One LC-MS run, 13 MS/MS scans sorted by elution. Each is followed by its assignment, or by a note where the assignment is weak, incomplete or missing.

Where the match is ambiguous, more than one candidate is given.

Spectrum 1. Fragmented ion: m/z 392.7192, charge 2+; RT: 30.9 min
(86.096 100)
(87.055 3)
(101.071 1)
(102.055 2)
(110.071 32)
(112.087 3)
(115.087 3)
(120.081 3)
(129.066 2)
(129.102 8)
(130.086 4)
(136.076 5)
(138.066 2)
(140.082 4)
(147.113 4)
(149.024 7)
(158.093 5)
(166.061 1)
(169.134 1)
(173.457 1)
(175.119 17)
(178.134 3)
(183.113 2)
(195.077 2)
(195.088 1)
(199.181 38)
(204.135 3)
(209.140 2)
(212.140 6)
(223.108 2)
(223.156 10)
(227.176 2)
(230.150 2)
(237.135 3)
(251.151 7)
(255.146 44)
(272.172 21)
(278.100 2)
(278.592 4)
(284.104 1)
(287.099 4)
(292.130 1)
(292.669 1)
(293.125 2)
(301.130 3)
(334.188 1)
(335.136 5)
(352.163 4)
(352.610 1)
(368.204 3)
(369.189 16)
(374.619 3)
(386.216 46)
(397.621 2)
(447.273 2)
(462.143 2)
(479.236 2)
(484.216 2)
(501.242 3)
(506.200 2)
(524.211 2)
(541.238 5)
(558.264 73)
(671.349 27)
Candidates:
1. IIGDNPR (99%)
Theoretical neutral mass: 783.4239 Da
Precursor mass error: -0.1 ppm
Matched intensity: 71%
Bonds covered: 6 of 6
Source protein: Arginine--tRNA ligase (argS, Q8RG14)
Observed mass: 783.424 Da
Fragment assignments: 86.096 (imm L/I) | 87.055 (imm N) | 112.087 (imm R-NH3) | 158.093 (y1-NH3) | 175.119 (y1) | 199.181 (a2) | 227.176 (b2) | 255.146 (y2-NH3) | 272.172 (y2) | 287.099 (internal-GDN) | 368.204 (y3-H2O) | 369.189 (y3-NH3) | 386.216 (y3) | 484.216 (y4-NH3) | 501.242 (y4) | 541.238 (y5-NH3) | 558.264 (y5) | 671.349 (y6)

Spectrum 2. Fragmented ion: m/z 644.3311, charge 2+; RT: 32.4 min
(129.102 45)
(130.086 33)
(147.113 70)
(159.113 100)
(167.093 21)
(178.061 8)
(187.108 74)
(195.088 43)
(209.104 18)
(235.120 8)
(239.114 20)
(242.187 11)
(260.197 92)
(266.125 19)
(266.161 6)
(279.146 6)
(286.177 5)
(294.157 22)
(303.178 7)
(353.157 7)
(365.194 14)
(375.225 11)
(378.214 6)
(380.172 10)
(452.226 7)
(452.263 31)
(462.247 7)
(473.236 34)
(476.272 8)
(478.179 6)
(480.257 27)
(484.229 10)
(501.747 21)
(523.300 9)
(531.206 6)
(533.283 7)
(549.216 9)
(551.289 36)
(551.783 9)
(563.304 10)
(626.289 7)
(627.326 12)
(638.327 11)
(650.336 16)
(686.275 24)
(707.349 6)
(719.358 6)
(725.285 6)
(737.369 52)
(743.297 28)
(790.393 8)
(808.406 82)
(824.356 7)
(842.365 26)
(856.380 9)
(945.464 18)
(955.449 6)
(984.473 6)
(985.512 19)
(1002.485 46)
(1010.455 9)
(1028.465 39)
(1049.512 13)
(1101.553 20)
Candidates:
1. SVVGHASSSTDLK (99%)
Theoretical neutral mass: 1286.6466 Da
Precursor mass error: +0.8 ppm
Matched intensity: 80%
Bonds covered: 11 of 12
Source protein: Type I site-specific deoxyribonuclease, HsdR family (hsdR, D5RDS3)
Observed mass: 1286.648 Da
Fragment assignments: 129.102 (y1-H2O) | 130.086 (y1-NH3) | 147.113 (y1) | 159.113 (a2) | 167.093 (internal-GH-CO) | 187.108 (b2) | 195.088 (internal-GH) | 209.104 (internal-HA) | 242.187 (y2-H2O) | 260.197 (y2) | 266.125 (internal-GHA) | 286.177 (b3) | 294.157 (internal-VGH) | 353.157 (internal-GHAS) | 365.194 (internal-VGHA) | 375.225 (y3) | 452.263 (a5) | 462.247 (b5-H2O) | 473.236 (y9^2) | 476.272 (y4) | 480.257 (b5) | 501.747 (y10^2) | 523.300 (a6) | 533.283 (b6-H2O) | 551.289 (b6) | 563.304 (y5) | 638.327 (b7) | 650.336 (y6) | 707.349 (b8-H2O) | 719.358 (y7-H2O) | 737.369 (y7) | 790.393 (y8-H2O) | 808.406 (y8) | 945.464 (y9) | 984.473 (y10-H2O) | 1002.485 (y10) | 1010.455 (b11-H2O) | 1028.465 (b11) | 1101.553 (y11)

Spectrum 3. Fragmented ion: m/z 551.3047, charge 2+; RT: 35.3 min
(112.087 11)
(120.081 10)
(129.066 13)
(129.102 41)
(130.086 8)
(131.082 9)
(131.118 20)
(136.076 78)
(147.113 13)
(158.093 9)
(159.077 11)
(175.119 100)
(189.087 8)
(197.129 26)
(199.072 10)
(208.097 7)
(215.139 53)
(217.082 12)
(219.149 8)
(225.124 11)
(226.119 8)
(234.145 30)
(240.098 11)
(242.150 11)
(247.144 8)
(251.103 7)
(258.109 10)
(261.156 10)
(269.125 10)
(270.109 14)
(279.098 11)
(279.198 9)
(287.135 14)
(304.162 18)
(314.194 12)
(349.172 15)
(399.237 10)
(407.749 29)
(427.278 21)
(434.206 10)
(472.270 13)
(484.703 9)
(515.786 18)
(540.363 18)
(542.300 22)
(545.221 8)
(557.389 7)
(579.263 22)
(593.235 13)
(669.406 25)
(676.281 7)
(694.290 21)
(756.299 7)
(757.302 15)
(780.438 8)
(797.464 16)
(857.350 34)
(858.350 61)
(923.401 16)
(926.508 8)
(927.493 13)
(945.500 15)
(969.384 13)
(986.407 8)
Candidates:
1. ASEQEIIRR (99%)
Theoretical neutral mass: 1100.5938 Da
Precursor mass error: +0.9 ppm
Matched intensity: 34%
Bonds covered: 5 of 8
Source protein: UPF0371 protein FN1121 (FN1121, Q8REI1)
Observed mass: 1100.595 Da
Fragment assignments: 112.087 (imm R-NH3) | 131.082 (a2) | 158.093 (y1-NH3) | 159.077 (b2) | 175.119 (y1) | 270.109 (b3-H2O) | 279.198 (y4^2) | 314.194 (y2-NH3) | 399.237 (y6-NH3^2) | 407.749 (y6^2) | 427.278 (y3-NH3) | 472.270 (y7^2) | 515.786 (y8^2) | 540.363 (y4-NH3) | 542.300 (precursor-H2O^2) | 545.221 (b5) | 557.389 (y4) | 669.406 (y5-NH3) | 797.464 (y6-NH3) | 926.508 (y7-NH3) | 927.493 (b8)

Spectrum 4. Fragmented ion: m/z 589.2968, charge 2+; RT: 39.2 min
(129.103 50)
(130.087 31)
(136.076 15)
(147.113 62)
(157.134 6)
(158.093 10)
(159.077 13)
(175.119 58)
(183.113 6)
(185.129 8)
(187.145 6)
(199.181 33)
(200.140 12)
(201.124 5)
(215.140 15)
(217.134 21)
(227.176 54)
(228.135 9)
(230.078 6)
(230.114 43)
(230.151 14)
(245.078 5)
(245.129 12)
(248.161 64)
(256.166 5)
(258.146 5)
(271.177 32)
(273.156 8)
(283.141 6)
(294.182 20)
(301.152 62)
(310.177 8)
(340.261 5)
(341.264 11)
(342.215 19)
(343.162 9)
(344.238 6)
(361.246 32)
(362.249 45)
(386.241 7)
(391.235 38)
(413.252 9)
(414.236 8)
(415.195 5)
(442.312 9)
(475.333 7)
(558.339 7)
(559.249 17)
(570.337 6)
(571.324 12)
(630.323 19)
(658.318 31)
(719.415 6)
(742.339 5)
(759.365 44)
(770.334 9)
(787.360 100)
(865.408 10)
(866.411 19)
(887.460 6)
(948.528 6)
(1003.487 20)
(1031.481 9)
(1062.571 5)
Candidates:
1. REEGSVEPFK (99%)
Theoretical neutral mass: 1176.5775 Da
Precursor mass error: +1.3 ppm
Matched intensity: 39%
Bonds covered: 6 of 9
Source protein: DUF5105 domain-containing protein (HMPREF0397_0339, D5RAV4)
Observed mass: 1176.579 Da
Fragment assignments: 129.103 (y1-H2O) | 130.087 (y1-NH3) | 147.113 (y1) | 294.182 (y2) | 310.177 (y5^2) | 391.235 (y3) | 415.195 (b3) | 559.249 (b5) | 630.323 (a6) | 658.318 (b6) | 759.365 (a7) | 770.334 (b7-NH3) | 787.360 (b7) | 866.411 (b8-H2O) | 1003.487 (a9) | 1031.481 (b9)

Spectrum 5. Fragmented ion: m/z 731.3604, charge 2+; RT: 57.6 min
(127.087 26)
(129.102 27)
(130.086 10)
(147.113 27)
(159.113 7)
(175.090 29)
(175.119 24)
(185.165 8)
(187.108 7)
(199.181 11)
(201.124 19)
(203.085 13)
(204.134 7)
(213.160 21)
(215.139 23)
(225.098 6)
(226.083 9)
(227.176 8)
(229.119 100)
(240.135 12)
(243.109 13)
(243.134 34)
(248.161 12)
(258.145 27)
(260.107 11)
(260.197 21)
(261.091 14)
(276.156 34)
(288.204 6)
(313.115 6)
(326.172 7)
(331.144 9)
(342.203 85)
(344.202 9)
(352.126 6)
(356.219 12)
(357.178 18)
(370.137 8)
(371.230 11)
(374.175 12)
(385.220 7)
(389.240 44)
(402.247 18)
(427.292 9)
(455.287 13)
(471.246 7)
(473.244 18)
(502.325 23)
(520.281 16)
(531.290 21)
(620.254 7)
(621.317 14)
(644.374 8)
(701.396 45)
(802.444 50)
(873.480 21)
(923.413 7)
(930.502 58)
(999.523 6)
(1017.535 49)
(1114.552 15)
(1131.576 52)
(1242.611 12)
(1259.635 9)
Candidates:
1. AMQNSGATGIENLR (99%)
Theoretical neutral mass: 1460.7042 Da
Precursor mass error: +1.4 ppm
Matched intensity: 38%
Bonds covered: 12 of 13
Source protein: Hep/Hag repeat protein (HMPREF0397_0591, D5RBK6)
Observed mass: 1460.706 Da
Fragment assignments: 175.090 (a2) | 175.119 (y1) | 203.085 (b2) | 288.204 (y2) | 331.144 (b3) | 357.178 (internal-IEN) | 385.220 (y3-NH3) | 402.247 (y3) | 531.290 (y4) | 621.317 (y12-H2O^2) | 644.374 (y5) | 701.396 (y6) | 802.444 (y7) | 873.480 (y8) | 930.502 (y9) | 999.523 (y10-H2O) | 1017.535 (y10) | 1114.552 (y11-NH3) | 1131.576 (y11) | 1242.611 (y12-NH3) | 1259.635 (y12)

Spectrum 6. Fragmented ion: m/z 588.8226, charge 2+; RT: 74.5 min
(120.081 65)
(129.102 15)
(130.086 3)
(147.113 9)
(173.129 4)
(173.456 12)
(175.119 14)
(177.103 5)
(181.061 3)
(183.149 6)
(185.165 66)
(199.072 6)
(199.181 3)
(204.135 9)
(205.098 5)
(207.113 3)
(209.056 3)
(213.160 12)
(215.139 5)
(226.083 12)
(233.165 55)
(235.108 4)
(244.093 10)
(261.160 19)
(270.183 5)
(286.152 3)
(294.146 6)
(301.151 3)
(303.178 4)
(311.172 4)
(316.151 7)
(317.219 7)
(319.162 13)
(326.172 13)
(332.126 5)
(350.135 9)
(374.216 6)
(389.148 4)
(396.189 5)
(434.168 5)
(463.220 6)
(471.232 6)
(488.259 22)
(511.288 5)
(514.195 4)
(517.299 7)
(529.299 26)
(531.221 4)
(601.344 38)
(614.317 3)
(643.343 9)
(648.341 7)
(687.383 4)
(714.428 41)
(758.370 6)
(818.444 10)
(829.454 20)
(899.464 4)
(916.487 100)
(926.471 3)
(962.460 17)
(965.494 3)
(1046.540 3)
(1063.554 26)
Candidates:
1. IFSDIINAQR (99%)
Theoretical neutral mass: 1175.6299 Da
Precursor mass error: +0.7 ppm
Matched intensity: 56%
Bonds covered: 9 of 9
Source protein: Outer membrane efflux protein (tolC, D5REV9)
Observed mass: 1175.631 Da
Fragment assignments: 120.081 (imm F) | 175.119 (y1) | 207.113 (internal-FS-CO) | 233.165 (a2) | 235.108 (internal-FS) | 261.160 (b2) | 286.152 (y2-NH3) | 303.178 (y2) | 316.151 (internal-SDI) | 332.126 (internal-FSD-H2O) | 350.135 (internal-FSD) | 374.216 (y3) | 463.220 (b4) | 471.232 (y4-NH3) | 488.259 (y4) | 601.344 (y5) | 714.428 (y6) | 829.454 (y7) | 899.464 (y8-NH3) | 916.487 (y8) | 1063.554 (y9)
Looks chimeric with: IVGFDNPIDGK, 2+, precursor 587.81. Ions: 147.113 (y1) | 204.135 (y2) | 213.160 (b2) | 270.183 (b3) | 319.162 (y3) | 529.299 (y5) | 643.343 (y6) | 758.370 (y7) | 962.460 (y9)

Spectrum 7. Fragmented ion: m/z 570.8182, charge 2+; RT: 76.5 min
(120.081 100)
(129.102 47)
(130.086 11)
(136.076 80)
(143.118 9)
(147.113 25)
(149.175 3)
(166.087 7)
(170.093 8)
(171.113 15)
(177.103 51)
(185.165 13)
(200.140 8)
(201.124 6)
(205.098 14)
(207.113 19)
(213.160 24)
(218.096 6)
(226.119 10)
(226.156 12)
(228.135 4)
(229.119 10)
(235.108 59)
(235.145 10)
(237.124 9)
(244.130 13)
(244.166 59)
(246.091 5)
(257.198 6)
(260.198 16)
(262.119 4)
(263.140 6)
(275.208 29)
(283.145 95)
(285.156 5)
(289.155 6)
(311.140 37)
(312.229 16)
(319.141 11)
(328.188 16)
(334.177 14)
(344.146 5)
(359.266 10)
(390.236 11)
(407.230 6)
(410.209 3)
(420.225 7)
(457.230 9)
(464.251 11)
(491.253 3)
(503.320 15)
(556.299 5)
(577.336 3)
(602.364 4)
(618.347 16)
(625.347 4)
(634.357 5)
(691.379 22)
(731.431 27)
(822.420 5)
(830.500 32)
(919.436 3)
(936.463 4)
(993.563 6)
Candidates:
1. FYVLDLDKK (99%)
Theoretical neutral mass: 1139.6227 Da
Precursor mass error: -0.7 ppm
Matched intensity: 59%
Bonds covered: 8 of 8
Source protein: L,D-transpeptidase catalytic domain protein (HMPREF0397_0575, D5RBJ0)
Observed mass: 1139.622 Da
Fragment assignments: 120.081 (imm F) | 129.102 (y1-H2O) | 130.086 (y1-NH3) | 136.076 (imm Y) | 147.113 (y1) | 185.165 (internal-VL-CO) | 201.124 (internal-LD-CO) | 213.160 (internal-VL) | 229.119 (internal-LD) | 235.145 (internal-YV-CO) | 244.130 (internal-DK) | 257.198 (y2-H2O) | 263.140 (internal-YV) | 275.208 (y2) | 283.145 (a2) | 311.140 (b2) | 328.188 (internal-VLD) | 344.146 (internal-DLD) | 390.236 (y3) | 410.209 (b3) | 457.230 (internal-LDLD) | 491.253 (internal-YVLD) | 503.320 (y4) | 618.347 (y5) | 731.431 (y6) | 830.500 (y7) | 993.563 (y8)
Looks chimeric with: GFNMGGIGYPK, 2+, precursor 570.78. Ions: 205.098 (b2) | 244.166 (y2) | 319.141 (b3) | 407.230 (y3) | 464.251 (y4) | 577.336 (y5) | 634.357 (y6) | 691.379 (y7) | 822.420 (y8) | 936.463 (y9)

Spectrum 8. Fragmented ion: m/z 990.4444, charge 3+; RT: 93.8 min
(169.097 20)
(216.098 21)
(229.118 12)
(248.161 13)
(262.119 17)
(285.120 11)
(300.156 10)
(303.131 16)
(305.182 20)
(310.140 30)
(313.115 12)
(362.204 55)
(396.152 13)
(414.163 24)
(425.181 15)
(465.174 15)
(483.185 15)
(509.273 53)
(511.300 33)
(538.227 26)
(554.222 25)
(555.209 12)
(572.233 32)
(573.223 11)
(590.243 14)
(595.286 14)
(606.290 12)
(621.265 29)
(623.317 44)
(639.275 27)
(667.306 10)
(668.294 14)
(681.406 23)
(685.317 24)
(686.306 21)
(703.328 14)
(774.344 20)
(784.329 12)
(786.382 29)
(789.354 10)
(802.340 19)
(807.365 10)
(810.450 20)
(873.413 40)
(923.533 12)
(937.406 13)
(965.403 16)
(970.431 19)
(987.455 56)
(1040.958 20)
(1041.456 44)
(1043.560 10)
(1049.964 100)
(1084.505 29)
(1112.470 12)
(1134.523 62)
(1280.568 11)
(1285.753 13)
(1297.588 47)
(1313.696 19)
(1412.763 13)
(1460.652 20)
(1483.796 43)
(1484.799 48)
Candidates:
1. ESNTSALPAPPDGGNTYYFNSYNFGGTK (99%)
Theoretical neutral mass: 2968.3151 Da
Precursor mass error: -1.3 ppm
Matched intensity: 61%
Bonds covered: 14 of 27
Source protein: Fusobacterium outer membrane protein family (HMPREF0397_1154, D5RD69)
Observed mass: 2968.311 Da
Fragment assignments: 169.097 (internal-PA) | 216.098 (internal-NT) | 248.161 (y2) | 262.119 (internal-FN) | 303.131 (a3) | 305.182 (y3) | 310.140 (internal-PPD) | 313.115 (b3-H2O) | 362.204 (y4) | 414.163 (b4-H2O) | 425.181 (internal-YFN) | 509.273 (y5) | 538.227 (internal-PPDGGN) | 572.233 (b6-H2O) | 590.243 (b6) | 606.290 (y6-NH3) | 623.317 (y6) | 685.317 (b7-H2O) | 686.306 (b7-NH3) | 703.328 (b7) | 786.382 (y7) | 873.413 (y8) | 970.431 (y9-NH3) | 987.455 (y9) | 1040.958 (y19-H2O^2) | 1041.456 (y19-NH3^2) | 1049.964 (y19^2) | 1134.523 (y10) | 1280.568 (y11-NH3) | 1297.588 (y11) | 1460.652 (y12)

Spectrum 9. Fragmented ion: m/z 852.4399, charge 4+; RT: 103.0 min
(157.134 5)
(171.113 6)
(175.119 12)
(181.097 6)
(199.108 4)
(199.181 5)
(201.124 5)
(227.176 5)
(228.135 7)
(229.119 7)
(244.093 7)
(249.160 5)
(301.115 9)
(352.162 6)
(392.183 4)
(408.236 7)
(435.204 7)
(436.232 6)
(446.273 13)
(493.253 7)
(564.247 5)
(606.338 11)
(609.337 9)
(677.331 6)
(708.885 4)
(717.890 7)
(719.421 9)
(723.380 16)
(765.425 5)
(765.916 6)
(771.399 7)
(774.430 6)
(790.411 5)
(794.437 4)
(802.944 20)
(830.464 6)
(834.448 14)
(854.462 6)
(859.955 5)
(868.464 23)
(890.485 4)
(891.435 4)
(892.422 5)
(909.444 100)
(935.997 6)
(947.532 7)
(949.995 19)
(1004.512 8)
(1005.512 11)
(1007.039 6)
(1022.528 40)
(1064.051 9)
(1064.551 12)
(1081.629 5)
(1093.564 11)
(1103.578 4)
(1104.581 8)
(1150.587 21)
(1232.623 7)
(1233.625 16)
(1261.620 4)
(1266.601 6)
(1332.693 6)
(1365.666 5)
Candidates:
1. AINHGLIDLSGKNSIGM[Oxidation]YLDQGAIGENYGTIR (90%)
Theoretical neutral mass: 3405.6987 Da
Precursor mass error: +9.3 ppm
Matched intensity: 58%
Bonds covered: 14 of 31
Source protein: Autotransporter beta-domain protein (HMPREF0397_0697, D5RBW2)
Observed mass: 3405.730 Da
Fragment assignments: 157.134 (a2) | 171.113 (internal-GL) | 175.119 (y1) | 199.181 (internal-LI-CO) | 201.124 (internal-LS) | 227.176 (internal-LI) | 228.135 (internal-IN) | 229.119 (internal-ID) | 244.093 (internal-DQ) | 301.115 (internal-DQG) | 392.183 (internal-YLD) | 408.236 (a4) | 436.232 (b4) | 446.273 (y4) | 493.253 (b5) | 606.338 (b6) | 609.337 (y5) | 719.421 (b7) | 723.380 (y6) | 834.448 (b8) | 891.435 (y8-H2O) | 892.422 (y8-NH3) | 909.444 (y8) | 947.532 (b9) | 1004.512 (y9-H2O) | 1022.528 (y9) | 1093.564 (y10) | 1150.587 (y11) | 1261.620 (y12-NH3)
Looks chimeric with: GNPTVEVDVILEC[Carbamidomethyl]GAK, 2+, precursor 850.93. Ions: 435.204 (y4) | 564.247 (y5) | 677.331 (y6) | 790.411 (y7) | 1103.578 (y10) | 1232.623 (y11)

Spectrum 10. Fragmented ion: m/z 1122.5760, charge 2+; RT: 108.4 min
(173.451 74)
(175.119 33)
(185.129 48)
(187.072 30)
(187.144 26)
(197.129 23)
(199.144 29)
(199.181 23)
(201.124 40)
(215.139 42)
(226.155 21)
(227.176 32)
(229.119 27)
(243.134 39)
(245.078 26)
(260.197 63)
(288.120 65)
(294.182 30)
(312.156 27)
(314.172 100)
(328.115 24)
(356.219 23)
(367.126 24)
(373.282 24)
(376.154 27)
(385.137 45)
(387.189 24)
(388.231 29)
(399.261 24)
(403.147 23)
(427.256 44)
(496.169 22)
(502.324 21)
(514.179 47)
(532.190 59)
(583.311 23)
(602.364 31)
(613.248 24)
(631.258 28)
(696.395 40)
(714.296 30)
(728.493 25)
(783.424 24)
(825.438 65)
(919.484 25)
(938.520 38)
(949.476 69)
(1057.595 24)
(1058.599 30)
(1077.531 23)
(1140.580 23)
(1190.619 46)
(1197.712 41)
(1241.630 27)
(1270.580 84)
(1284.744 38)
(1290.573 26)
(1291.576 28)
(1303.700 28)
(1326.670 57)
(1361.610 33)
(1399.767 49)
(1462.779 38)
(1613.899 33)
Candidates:
1. EDTGEVTLDSPKEDLLEILK (99%)
Theoretical neutral mass: 2243.1420 Da
Precursor mass error: -2.0 ppm
Matched intensity: 34%
Bonds covered: 11 of 19
Source protein: ATP--cob(I)alamin adenosyltransferase (HMPREF0397_1337, D5RDQ2)
Observed mass: 2243.137 Da
Fragment assignments: 245.078 (b2) | 260.197 (y2) | 288.120 (internal-TGE) | 328.115 (b3-H2O) | 356.219 (internal-LLE) | 373.282 (y3) | 385.137 (b4-H2O) | 387.189 (internal-TGEV) | 403.147 (b4) | 502.324 (y4) | 514.179 (b5-H2O) | 532.190 (b5) | 583.311 (internal-PKEDL) | 613.248 (b6-H2O) | 631.258 (b6) | 696.395 (internal-PKEDLL) | 714.296 (b7-H2O) | 728.493 (y6) | 1197.712 (y10) | 1284.744 (y11) | 1399.767 (y12) | 1613.899 (y14)

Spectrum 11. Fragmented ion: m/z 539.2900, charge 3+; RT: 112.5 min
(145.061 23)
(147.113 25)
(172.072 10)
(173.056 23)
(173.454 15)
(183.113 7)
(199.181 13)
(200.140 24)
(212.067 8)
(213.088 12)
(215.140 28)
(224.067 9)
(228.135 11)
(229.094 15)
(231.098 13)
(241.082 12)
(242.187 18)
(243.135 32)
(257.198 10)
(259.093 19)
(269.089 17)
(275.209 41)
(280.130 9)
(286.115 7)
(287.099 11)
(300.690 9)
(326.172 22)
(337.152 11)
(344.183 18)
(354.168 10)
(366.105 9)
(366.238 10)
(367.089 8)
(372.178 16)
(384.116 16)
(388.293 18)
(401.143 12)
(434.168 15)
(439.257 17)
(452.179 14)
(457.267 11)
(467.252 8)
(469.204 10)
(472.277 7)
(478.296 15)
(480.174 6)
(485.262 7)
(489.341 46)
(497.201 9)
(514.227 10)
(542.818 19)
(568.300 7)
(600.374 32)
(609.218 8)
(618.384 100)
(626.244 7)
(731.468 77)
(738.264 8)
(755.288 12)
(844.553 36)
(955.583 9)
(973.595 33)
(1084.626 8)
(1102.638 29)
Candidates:
1. DGNNLEELIETLKK (99%)
Theoretical neutral mass: 1614.8465 Da
Precursor mass error: +1.1 ppm
Matched intensity: 84%
Bonds covered: 12 of 13
Source protein: 1-deoxy-D-xylulose-5-phosphate synthase (FN1464, Q8R606)
Observed mass: 1614.848 Da
Fragment assignments: 145.061 (a2) | 147.113 (y1) | 172.072 (internal-GN) | 173.056 (b2) | 200.140 (internal-NL-CO) | 213.088 (internal-ET-H2O) | 215.140 (internal-TL) | 228.135 (internal-NL) | 229.094 (internal-NN) | 231.098 (internal-ET) | 241.082 (internal-EE-H2O) | 242.187 (internal-LK) | 243.135 (internal-LE) | 257.198 (y2-H2O) | 259.093 (internal-EE) | 269.089 (b3-H2O) | 275.209 (y2) | 286.115 (internal-GNN) | 287.099 (b3) | 300.690 (y5-H2O^2) | 326.172 (internal-IET-H2O) | 344.183 (internal-IET) | 354.168 (internal-LEE-H2O) | 366.238 (y6^2) | 372.178 (internal-LEE) | 384.116 (b4-NH3) | 388.293 (y3) | 401.143 (b4) | 457.267 (internal-LIET) | 472.277 (internal-ETLK) | 478.296 (y8-H2O^2) | 485.262 (internal-LEEL) | 489.341 (y4) | 497.201 (b5-NH3) | 514.227 (b5) | 542.818 (y9-H2O^2) | 600.374 (y5-H2O) | 618.384 (y5) | 626.244 (b6-NH3) | 731.468 (y6) | 755.288 (b7-NH3) | 844.553 (y7) | 955.583 (y8-H2O) | 973.595 (y8) | 1084.626 (y9-H2O) | 1102.638 (y9)

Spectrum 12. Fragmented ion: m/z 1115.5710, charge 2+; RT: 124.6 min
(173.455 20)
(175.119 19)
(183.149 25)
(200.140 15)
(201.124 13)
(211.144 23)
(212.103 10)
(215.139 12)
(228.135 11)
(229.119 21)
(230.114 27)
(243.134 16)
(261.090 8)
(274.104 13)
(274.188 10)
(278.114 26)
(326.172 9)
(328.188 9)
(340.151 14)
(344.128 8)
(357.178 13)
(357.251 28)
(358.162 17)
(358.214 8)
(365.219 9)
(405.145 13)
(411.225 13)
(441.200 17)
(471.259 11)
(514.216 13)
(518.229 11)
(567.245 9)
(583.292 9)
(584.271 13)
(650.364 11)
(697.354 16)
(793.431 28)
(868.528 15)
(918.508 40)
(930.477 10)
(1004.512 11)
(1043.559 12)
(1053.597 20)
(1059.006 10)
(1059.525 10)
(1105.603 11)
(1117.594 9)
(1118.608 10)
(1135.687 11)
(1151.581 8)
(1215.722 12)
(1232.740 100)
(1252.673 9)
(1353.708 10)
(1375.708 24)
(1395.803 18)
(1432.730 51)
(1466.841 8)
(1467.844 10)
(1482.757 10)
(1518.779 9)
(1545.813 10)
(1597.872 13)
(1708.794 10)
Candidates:
1. ELDVLDIGPC[Carbamidomethyl]SIPTGEFLVR (90%)
Theoretical neutral mass: 2229.1351 Da
Precursor mass error: -3.4 ppm
Matched intensity: 22%
Bonds covered: 8 of 19
Source protein: DUF4241 domain-containing protein (HMPREF0397_0599, D5RBL4)
Observed mass: 2229.127 Da
Fragment assignments: 175.119 (y1) | 215.139 (a2) | 243.134 (b2) | 274.188 (y2) | 328.188 (internal-LDV) | 340.151 (b3-H2O) | 358.162 (b3) | 918.508 (y8) | 1375.708 (y12) | 1432.730 (y13) | 1545.813 (y14)
Looks chimeric with: ISGEMIMAYPPGIPIIIAGER, 2+, precursor 1114.59. Ions: 201.124 (b2) | 518.229 (b5) | 868.528 (y8) | 1135.687 (y11) | 1232.740 (y12) | 1395.803 (y13) | 1466.841 (y14) | 1597.872 (y15)

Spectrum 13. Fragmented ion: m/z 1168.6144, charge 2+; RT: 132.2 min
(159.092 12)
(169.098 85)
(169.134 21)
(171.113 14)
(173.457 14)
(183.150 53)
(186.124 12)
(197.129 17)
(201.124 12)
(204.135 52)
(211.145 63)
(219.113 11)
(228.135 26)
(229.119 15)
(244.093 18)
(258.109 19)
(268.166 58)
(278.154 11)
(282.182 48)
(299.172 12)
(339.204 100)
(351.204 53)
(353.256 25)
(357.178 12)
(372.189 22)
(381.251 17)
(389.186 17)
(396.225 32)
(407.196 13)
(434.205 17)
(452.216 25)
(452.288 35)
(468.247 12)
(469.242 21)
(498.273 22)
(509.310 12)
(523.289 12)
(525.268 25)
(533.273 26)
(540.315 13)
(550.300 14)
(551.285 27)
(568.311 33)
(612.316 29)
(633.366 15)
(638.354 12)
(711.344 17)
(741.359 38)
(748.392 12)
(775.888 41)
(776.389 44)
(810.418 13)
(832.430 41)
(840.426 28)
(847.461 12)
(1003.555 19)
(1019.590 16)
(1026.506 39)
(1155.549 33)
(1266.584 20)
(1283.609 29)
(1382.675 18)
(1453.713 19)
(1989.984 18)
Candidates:
1. VAGNSSVYMILTGLLNNEAEIK (40%)
Observed mass: 2335.214 Da
Fragment assignments: 171.113 (b2) | 228.135 (b3)

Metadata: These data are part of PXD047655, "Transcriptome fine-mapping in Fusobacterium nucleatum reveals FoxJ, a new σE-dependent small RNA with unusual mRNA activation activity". Species: Fusobacterium nucleatum subsp. nucleatum ATCC 23726. Sample conditions: strain: ATCC 23726; material: cells; genome: NZ_CP028109.1. For digestion, trypsin was used. Instrument: Orbitrap Fusion (fragmentation by HCD).